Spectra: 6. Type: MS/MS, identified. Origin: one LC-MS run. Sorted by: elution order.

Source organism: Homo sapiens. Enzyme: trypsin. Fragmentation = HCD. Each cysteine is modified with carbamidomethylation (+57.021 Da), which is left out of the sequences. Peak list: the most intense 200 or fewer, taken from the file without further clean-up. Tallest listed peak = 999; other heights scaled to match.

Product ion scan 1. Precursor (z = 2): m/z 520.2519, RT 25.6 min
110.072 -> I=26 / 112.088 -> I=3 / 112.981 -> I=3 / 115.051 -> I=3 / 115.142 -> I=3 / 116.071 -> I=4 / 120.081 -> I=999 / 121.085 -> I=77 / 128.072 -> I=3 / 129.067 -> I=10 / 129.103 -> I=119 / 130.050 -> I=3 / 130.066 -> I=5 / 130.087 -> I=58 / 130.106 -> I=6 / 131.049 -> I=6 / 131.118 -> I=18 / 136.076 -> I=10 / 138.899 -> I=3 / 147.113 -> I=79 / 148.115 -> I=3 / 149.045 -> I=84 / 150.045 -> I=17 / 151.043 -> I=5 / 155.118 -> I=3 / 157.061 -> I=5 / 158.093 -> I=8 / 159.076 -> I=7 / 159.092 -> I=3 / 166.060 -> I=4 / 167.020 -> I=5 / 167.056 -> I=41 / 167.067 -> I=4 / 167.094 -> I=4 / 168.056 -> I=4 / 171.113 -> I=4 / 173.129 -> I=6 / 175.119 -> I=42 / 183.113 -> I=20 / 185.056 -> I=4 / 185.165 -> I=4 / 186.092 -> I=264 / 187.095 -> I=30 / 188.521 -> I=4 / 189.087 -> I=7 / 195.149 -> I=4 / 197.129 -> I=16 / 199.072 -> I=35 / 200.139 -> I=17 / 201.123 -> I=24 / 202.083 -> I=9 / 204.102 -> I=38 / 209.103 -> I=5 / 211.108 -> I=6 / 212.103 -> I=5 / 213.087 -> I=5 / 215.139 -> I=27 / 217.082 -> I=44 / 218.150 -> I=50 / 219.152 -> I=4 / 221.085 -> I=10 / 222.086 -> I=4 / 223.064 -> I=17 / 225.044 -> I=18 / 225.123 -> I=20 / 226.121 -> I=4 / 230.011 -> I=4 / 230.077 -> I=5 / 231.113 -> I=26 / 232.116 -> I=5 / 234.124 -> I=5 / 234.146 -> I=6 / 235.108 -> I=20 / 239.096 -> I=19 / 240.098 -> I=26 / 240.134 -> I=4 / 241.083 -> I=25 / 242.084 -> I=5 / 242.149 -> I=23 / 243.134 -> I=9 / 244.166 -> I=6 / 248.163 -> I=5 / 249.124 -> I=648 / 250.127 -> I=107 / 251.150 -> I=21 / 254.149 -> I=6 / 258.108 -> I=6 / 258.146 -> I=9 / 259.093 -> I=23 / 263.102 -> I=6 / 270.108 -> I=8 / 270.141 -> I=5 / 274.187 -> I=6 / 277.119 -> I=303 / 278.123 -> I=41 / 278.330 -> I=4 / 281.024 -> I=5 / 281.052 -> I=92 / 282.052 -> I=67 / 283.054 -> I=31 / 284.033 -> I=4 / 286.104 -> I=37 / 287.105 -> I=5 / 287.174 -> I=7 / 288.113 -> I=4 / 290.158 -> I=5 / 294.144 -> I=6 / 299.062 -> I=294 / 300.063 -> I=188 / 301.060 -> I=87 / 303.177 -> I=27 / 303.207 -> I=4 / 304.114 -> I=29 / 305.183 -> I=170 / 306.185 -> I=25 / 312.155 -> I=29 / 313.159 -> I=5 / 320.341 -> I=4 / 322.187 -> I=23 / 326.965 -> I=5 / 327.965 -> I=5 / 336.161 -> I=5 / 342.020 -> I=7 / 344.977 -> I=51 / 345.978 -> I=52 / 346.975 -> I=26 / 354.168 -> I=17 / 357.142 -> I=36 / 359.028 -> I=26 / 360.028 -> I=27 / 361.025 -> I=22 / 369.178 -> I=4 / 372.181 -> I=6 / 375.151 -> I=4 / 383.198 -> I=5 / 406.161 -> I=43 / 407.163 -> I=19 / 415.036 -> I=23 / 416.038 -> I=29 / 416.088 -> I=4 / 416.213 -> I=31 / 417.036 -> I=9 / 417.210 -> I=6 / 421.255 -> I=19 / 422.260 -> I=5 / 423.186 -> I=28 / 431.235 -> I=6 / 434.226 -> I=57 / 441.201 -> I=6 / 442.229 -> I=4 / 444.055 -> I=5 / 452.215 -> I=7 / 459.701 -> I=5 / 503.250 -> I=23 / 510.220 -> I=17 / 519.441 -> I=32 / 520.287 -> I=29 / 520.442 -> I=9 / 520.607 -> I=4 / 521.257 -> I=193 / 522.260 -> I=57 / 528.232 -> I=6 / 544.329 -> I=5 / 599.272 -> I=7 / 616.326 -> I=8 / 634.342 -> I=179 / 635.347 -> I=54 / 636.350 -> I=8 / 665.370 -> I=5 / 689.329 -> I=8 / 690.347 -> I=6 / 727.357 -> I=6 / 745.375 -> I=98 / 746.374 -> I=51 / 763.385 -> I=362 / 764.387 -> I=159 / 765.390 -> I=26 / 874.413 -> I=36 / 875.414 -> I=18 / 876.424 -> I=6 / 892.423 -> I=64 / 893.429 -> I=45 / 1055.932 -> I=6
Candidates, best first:
  FEQ(deam)LSESAK, 99%
Peak labels: 147.11 y1, 218.15 y2, 305.18 y3, 434.23 y4, 634.34 y6, 763.39 y7, 892.42 y8, 277.12 b2, 406.16 b3, 129.10 y1-H2O, 130.09 y1-NH3, 200.14 y2-H2O, 201.12 y2-NH3, 287.17 y3-H2O, 416.21 y4-H2O, 209.10 y4-NH3^2+, 503.25 y5-H2O, 616.33 y6-H2O, 745.38 y7-H2O, 874.41 y8-H2O, 249.12 a2, 159.08 int(SA), 189.09 int(SE-CO), 199.07 int(SE-H2O), 215.14 int(Q(deam)L-CO), 217.08 int(SE), 241.08 int(EQ(deam)-H2O), 243.13 int(Q(deam)L), 259.09 int(EQ(deam)), 286.10 int(SES-H2O), 304.11 int(SES), 375.15 int(SESA), 120.08 immonium F, 121.09 immonium F isotope, 148.12 y1 isotope, 219.15 y2 isotope, 242.08 int(EQ(deam)-H2O) isotope, 250.13 a2 isotope, 278.12 b2 isotope, 287.11 int(SES-H2O) isotope, 306.19 y3 isotope, 407.16 b3 isotope, 635.35 y6 isotope, 636.35 y6 2nd isotope, 746.37 y7-H2O isotope, 764.39 y7 isotope, 765.39 y7 2nd isotope, 875.41 y8-H2O isotope, 876.42 y8-H2O 2nd isotope, 893.43 y8 isotope

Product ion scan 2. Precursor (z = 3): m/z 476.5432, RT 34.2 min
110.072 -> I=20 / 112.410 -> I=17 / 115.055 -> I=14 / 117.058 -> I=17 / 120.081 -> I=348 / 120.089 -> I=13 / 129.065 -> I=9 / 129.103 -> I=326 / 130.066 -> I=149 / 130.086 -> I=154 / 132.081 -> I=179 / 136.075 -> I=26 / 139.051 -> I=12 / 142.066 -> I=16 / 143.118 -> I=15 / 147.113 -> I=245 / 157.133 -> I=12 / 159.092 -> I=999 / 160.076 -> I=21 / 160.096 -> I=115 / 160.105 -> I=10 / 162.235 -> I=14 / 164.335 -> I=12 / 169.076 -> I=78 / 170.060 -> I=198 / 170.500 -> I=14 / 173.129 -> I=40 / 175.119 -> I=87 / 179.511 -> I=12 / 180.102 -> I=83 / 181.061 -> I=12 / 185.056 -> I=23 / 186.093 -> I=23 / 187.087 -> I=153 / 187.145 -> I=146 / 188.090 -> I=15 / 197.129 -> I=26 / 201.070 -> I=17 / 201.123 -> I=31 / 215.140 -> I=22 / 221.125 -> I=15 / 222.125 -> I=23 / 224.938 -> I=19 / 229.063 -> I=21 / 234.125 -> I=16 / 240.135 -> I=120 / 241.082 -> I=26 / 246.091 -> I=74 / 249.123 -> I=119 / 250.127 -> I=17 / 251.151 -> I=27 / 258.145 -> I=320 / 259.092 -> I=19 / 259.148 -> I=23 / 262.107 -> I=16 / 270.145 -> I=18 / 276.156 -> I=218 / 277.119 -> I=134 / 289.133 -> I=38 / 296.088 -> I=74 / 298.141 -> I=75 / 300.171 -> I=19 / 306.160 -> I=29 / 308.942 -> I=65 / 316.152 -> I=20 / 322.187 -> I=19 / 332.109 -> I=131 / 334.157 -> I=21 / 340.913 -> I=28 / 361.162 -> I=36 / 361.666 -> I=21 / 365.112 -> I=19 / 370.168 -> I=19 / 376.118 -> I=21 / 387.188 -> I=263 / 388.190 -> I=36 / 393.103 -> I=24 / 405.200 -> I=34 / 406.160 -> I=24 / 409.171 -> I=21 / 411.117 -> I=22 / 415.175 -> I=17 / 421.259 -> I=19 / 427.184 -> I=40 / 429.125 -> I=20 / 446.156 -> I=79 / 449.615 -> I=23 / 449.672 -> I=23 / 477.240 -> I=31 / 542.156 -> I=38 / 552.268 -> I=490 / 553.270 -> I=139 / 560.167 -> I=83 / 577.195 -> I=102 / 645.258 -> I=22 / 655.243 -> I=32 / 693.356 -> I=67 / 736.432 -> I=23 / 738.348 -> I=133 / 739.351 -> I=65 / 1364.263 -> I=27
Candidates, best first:
  MNESDIWFEEK, 99%
Peak labels: 147.11 y1, 276.16 y2, 405.20 y3, 552.27 y4, 738.35 y5, 246.09 b2, 577.20 b5, 129.10 y1-H2O, 130.09 y1-NH3, 258.15 y2-H2O, 387.19 y3-H2O, 361.16 y5-NH3^2+, 229.06 b2-NH3, 560.17 b5-NH3, 241.08 int(EE-H2O), 249.12 int(FE-CO), 259.09 int(EE), 277.12 int(FE), 298.14 int(SDI-H2O), 300.17 int(IW), 306.16 int(WF-CO), 316.15 int(SDI), 332.11 int(ESD), 334.16 int(WF), 406.16 int(FEE), 446.16 int(NESD), 120.08 immonium F, 159.09 immonium W, 160.10 immonium W isotope, 250.13 int(FE-CO) isotope, 259.15 y2-H2O isotope, 361.67 y5-NH3^2+ isotope, 388.19 y3-H2O isotope, 553.27 y4 isotope, 739.35 y5 isotope

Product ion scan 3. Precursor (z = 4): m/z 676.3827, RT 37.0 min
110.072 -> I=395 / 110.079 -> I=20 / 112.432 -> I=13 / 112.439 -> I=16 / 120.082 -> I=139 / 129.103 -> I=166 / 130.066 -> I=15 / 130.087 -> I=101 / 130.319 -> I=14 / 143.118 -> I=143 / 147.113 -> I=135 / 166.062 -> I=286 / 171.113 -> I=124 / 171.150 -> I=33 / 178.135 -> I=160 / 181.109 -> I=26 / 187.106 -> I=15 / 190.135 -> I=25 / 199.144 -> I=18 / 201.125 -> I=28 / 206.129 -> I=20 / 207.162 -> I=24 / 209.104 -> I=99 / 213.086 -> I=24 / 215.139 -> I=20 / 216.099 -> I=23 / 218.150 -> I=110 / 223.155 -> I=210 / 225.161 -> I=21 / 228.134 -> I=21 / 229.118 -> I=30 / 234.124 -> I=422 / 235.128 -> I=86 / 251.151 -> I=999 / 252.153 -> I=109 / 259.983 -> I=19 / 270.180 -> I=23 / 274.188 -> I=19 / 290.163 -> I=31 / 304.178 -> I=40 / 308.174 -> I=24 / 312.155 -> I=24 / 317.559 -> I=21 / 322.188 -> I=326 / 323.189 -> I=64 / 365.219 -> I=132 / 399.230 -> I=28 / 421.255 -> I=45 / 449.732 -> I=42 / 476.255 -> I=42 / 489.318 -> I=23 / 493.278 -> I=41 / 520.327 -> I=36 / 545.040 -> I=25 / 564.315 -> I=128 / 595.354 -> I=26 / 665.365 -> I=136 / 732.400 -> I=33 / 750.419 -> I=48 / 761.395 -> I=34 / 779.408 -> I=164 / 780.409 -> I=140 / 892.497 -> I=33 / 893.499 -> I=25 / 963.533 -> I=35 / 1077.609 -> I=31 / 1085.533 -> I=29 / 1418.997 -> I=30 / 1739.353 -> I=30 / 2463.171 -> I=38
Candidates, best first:
  LHAVVETLVNHRKELALNTAQFAK, 99%
Peak labels: 147.11 y1, 218.15 y2, 365.22 y3, 493.28 y4, 564.32 y5, 665.37 y6, 779.41 y7, 892.50 y8, 963.53 y9, 251.15 b2, 322.19 b3, 421.26 b4, 520.33 b5, 750.42 b7, 129.10 y1-H2O, 130.09 y1-NH3, 201.13 y2-NH3, 476.26 y4-NH3, 761.40 y7-H2O, 304.18 b3-H2O, 732.40 b7-H2O, 223.16 a2, 143.12 int(AV-CO), 171.11 int(AV), 171.15 int(VV-CO), 181.11 int(HA-CO), 199.14 int(VV), 209.10 int(HA), 215.14 int(TL), 216.10 int(NT), 228.13 int(LN), 229.12 int(VE), 270.18 int(AVV), 308.17 int(HAV), 110.07 immonium H, 120.08 immonium F, 252.15 b2 isotope, 323.19 b3 isotope, 780.41 y7 isotope, 893.50 y8 isotope

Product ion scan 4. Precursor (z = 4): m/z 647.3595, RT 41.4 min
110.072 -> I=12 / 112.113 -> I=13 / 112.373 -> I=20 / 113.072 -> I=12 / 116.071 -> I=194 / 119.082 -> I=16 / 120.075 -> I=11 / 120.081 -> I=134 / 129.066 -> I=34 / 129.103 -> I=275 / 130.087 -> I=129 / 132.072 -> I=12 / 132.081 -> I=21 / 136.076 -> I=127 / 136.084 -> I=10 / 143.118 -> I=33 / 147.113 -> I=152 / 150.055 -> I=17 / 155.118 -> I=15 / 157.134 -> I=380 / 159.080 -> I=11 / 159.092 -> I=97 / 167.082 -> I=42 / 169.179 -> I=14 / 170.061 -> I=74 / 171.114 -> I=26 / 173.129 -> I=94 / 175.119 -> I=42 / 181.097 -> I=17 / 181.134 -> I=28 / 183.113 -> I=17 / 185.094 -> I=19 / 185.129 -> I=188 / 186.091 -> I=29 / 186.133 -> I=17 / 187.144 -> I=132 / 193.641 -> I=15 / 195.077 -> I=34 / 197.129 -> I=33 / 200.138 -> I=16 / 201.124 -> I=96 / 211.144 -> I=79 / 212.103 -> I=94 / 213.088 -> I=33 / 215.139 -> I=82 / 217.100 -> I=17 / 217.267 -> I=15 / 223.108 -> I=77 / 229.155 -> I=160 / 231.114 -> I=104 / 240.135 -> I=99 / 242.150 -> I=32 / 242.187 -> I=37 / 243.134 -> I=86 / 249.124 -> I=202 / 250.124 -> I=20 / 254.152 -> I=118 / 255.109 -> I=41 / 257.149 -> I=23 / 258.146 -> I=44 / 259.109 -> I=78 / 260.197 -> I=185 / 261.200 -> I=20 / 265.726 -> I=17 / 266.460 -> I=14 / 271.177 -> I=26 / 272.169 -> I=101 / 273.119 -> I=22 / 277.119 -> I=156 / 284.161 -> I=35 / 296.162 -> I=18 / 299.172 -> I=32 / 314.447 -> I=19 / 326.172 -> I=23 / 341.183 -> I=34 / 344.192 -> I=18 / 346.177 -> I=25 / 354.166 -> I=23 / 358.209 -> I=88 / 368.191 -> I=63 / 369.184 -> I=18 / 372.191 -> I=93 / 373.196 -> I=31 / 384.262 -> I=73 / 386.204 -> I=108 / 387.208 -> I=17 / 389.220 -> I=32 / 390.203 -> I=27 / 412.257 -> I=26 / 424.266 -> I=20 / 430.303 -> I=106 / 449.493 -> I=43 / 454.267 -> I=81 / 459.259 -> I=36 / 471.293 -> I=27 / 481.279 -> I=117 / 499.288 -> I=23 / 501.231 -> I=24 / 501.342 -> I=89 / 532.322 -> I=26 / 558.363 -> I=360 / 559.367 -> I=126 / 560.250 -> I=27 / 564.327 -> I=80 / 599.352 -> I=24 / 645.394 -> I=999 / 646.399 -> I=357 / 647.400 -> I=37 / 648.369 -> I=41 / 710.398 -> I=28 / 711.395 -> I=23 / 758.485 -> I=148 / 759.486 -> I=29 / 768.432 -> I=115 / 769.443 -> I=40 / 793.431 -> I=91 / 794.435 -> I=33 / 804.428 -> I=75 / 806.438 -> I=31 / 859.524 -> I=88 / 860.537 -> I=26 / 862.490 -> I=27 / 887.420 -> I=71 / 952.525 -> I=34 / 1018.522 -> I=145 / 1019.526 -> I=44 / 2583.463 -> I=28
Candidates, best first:
  EFLEKEELPRAVGTQTLSGAGLLK, 99%
Peak labels: 147.11 y1, 260.20 y2, 187.14 y3^2+, 430.30 y4, 501.34 y5, 558.36 y6, 645.39 y7, 758.49 y8, 859.52 y9, 277.12 b2, 390.20 b3, 129.10 y1-H2O, 130.09 y1-NH3, 242.19 y2-H2O, 564.33 y12-H2O^2+, 259.11 b2-H2O, 372.19 b3-H2O, 501.23 b4-H2O, 887.42 b7-H2O, 249.12 a2, 129.07 int(GA), 143.12 int(AV-CO), 171.11 int(AV), 173.13 int(LS-CO), 183.11 int(LS-H2O), 197.13 int(TL-H2O), 201.12 int(LS), 211.14 int(LP), 215.14 int(TL), 240.14 int(EK-H2O), 242.15 int(AGL), 243.13 int(LE), 258.15 int(EK), 273.12 int(SGAG), 299.17 int(GAGL), 386.20 int(VGTQ), 424.27 int(PRAV), 120.08 immonium F, 250.12 a2 isotope, 261.20 y2 isotope, 373.20 b3-H2O isotope, 387.21 int(VGTQ) isotope, 559.37 y6 isotope, 646.40 y7 isotope, 647.40 y7 2nd isotope, 759.49 y8 isotope

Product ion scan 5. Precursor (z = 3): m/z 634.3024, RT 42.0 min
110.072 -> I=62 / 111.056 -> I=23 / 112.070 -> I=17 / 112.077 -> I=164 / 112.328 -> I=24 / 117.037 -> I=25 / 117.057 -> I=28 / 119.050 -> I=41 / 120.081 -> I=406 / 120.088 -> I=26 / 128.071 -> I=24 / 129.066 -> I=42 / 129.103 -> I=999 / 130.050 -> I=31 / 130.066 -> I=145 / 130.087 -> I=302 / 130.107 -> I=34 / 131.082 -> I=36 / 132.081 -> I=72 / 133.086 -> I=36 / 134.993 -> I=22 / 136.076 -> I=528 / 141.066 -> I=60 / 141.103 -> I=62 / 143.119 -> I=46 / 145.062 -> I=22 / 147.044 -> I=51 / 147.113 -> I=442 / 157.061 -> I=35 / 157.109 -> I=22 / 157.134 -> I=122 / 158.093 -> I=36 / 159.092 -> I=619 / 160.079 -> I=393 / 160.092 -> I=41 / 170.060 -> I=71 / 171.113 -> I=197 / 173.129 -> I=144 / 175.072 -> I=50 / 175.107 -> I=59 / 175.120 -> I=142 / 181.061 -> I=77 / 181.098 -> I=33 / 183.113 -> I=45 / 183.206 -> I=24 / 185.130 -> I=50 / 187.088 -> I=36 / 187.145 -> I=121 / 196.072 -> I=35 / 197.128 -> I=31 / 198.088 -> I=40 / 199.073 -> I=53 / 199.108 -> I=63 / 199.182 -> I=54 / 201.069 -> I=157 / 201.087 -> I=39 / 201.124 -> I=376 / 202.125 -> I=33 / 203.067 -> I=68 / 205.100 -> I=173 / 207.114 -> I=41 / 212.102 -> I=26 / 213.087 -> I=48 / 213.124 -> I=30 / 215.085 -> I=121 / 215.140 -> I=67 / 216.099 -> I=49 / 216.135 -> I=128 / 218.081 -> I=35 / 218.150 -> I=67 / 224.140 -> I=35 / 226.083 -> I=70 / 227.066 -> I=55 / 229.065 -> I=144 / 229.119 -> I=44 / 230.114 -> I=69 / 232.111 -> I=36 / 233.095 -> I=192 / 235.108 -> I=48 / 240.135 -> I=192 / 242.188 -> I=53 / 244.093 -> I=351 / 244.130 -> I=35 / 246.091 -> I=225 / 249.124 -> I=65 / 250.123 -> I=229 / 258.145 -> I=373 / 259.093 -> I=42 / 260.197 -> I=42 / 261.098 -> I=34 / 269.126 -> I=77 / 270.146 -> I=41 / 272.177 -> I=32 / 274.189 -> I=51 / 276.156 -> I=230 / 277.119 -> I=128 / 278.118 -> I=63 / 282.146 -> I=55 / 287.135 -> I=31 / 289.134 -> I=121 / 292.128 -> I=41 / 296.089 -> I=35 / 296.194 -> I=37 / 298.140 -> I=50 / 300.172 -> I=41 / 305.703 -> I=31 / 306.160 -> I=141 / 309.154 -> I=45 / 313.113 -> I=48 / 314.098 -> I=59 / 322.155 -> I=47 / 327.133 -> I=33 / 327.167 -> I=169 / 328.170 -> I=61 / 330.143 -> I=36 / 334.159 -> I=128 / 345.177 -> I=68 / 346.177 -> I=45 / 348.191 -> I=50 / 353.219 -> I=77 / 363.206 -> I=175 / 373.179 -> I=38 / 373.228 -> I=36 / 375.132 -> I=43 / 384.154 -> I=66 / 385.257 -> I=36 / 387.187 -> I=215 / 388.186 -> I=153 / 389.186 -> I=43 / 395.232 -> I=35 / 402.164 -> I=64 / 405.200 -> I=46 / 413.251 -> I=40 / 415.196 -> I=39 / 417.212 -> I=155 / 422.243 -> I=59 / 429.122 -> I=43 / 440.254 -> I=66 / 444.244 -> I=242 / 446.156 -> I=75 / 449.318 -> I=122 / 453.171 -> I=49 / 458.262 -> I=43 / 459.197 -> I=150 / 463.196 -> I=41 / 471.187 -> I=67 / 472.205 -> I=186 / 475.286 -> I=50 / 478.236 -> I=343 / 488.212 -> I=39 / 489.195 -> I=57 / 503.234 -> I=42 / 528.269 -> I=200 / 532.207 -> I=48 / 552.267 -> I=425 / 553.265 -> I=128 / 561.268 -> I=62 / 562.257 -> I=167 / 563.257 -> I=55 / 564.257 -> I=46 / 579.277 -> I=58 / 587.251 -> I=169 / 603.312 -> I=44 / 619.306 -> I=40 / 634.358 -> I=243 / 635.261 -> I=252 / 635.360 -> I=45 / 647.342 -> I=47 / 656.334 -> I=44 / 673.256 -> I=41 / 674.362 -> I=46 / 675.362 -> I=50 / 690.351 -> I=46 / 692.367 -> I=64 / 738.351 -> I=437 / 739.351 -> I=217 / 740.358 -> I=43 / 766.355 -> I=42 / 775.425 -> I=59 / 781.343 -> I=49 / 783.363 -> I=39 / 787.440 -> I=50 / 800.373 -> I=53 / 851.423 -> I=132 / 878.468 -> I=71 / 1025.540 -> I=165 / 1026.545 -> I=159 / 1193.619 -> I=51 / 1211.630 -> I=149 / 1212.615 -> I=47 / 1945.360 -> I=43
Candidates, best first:
  MTIKMNESDIWFEEK, 90%
Peak labels: 147.11 y1, 276.16 y2, 405.20 y3, 552.27 y4, 738.35 y5, 851.42 y6, 233.10 b2, 129.10 y1-H2O, 130.09 y1-NH3, 258.15 y2-H2O, 130.07 y2-NH3^2+, 387.19 y3-H2O, 417.21 y6-H2O^2+, 215.09 b2-H2O, 205.10 a2, 373.23 int(IKM), 375.13 int(MNE), 415.20 int(DIW), 446.16 int(NESD), 463.20 int(WFE), 120.08 immonium F, 159.09 immonium W, 739.35 y5 isotope, 740.36 y5 2nd isotope

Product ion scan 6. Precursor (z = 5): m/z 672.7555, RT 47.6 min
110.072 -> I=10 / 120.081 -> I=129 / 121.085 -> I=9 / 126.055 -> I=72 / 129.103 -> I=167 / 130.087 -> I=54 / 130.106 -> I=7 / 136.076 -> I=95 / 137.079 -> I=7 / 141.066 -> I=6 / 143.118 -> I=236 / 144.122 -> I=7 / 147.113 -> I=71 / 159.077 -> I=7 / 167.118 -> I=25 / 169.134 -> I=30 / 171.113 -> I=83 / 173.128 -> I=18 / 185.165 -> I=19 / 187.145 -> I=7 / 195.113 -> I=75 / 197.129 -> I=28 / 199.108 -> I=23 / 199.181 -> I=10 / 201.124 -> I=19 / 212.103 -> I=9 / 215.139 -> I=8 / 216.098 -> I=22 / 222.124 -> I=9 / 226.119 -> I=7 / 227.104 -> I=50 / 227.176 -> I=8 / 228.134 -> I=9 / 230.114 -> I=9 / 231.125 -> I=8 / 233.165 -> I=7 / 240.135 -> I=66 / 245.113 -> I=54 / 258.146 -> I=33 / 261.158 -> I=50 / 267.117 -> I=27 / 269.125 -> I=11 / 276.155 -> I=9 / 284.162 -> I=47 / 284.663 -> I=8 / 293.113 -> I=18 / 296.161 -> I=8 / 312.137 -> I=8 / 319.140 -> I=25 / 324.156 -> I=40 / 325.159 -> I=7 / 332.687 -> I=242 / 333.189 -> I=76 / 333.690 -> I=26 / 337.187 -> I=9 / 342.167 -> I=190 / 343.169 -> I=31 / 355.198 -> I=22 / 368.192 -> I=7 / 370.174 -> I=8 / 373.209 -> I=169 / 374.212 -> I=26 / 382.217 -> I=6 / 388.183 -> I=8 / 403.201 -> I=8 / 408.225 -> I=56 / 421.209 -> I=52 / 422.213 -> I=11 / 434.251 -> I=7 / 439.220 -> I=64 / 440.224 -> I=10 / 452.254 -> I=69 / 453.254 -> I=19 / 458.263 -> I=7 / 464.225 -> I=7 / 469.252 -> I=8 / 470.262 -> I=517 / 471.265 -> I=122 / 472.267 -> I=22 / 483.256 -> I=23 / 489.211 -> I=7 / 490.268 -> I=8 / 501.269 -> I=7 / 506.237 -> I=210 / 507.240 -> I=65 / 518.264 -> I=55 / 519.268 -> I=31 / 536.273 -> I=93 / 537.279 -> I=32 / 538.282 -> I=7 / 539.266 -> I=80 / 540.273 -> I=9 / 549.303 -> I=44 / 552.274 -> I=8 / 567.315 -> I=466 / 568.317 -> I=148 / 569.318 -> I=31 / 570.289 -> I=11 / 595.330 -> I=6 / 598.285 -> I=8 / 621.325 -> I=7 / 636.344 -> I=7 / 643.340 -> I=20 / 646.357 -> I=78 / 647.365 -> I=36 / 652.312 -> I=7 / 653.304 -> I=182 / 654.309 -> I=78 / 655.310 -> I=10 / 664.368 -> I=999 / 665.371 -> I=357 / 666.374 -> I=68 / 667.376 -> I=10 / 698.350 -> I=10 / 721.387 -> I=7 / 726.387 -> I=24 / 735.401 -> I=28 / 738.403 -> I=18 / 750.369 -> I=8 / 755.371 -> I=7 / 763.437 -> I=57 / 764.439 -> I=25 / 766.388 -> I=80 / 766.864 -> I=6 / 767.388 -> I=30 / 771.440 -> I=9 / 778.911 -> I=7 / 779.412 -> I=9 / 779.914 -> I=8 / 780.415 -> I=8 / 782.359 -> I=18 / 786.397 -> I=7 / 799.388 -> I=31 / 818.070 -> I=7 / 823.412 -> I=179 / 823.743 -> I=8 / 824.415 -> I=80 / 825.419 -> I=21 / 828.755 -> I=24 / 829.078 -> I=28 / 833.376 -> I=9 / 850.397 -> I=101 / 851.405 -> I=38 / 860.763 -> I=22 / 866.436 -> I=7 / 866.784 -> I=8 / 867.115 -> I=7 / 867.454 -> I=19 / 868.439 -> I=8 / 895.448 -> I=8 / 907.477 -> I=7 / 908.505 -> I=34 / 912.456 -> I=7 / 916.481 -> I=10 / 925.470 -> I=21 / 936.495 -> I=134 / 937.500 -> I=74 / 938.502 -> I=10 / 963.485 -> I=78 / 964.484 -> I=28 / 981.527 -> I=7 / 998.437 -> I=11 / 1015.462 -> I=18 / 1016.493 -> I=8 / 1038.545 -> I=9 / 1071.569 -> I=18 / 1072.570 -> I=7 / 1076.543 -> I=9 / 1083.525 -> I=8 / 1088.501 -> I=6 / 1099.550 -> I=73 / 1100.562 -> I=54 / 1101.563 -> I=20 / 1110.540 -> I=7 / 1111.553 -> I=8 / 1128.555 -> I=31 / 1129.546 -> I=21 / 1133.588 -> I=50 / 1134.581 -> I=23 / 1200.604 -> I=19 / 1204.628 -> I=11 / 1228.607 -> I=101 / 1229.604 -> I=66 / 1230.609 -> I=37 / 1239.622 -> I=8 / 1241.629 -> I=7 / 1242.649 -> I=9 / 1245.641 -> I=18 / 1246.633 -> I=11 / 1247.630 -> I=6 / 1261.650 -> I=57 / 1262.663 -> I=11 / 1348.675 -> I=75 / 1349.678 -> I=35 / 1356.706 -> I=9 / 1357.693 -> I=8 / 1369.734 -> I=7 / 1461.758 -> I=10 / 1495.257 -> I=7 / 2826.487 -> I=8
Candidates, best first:
  RFSDFLGLYEKLSEKHSQNGFIVPPPPEK, 99%
Peak labels: 147.11 y1, 276.16 y2, 373.21 y3, 470.26 y4, 567.32 y5, 284.16 y5^2+, 664.37 y6, 332.69 y6^2+, 763.44 y7, 506.24 b4, 653.30 b5, 766.39 b6, 823.41 b7, 936.50 b8, 1099.55 b9, 1228.61 b10, 1356.71 b11, 735.40 b12^2+, 778.91 b13^2+, 907.48 b15^2+, 828.76 b21^3+, 129.10 y1-H2O, 130.09 y1-NH3, 258.15 y2-H2O, 355.20 y3-H2O, 452.25 y4-H2O, 549.30 y5-H2O, 646.36 y6-H2O, 489.21 b4-NH3, 403.20 b7-H2O^2+, 726.39 b12-H2O^2+, 908.51 a8, 1071.57 a9, 1200.60 a10, 143.12 int(LG-CO), 167.12 int(PP-CO), 169.13 int(VP-CO), 171.11 int(LG), 173.13 int(LS-CO), 195.11 int(PP), 197.13 int(VP), 199.11 int(PE-CO), 201.12 int(LS), 216.10 int(SQ), 227.10 int(PE), 293.11 int(YE), 319.14 int(NGF), 324.16 int(PPE), 421.21 int(YEK), 458.26 int(EKLS), 518.26 int(PPPPE), 110.07 immonium H, 120.08 immonium F, 136.08 immonium Y, 121.09 immonium F isotope, 130.11 y1-H2O isotope, 137.08 immonium Y isotope, 144.12 int(LG-CO) isotope, 284.66 y5^2+ isotope, 325.16 int(PPE) isotope, 333.19 y6^2+ isotope, 333.69 y6^2+ 2nd isotope, 374.21 y3 isotope, 422.21 int(YEK) isotope, 453.25 y4-H2O isotope, 471.27 y4 isotope, 472.27 y4 2nd isotope, 507.24 b4 isotope, 519.27 int(PPPPE) isotope, 568.32 y5 isotope, 569.32 y5 2nd isotope, 647.37 y6-H2O isotope, 654.31 b5 isotope, 655.31 b5 2nd isotope, 665.37 y6 isotope, 666.37 y6 2nd isotope, 667.38 y6 3rd isotope, 764.44 y7 isotope, 767.39 b6 isotope, 779.41 b13^2+ isotope, 779.91 b13^2+ 2nd isotope, 780.42 b13^2+ 3rd isotope, 824.42 b7 isotope, 825.42 b7 2nd isotope, 937.50 b8 isotope, 938.50 b8 2nd isotope, 1072.57 a9 isotope, 1100.56 b9 isotope, 1101.56 b9 2nd isotope, 1229.60 b10 isotope, 1230.61 b10 2nd isotope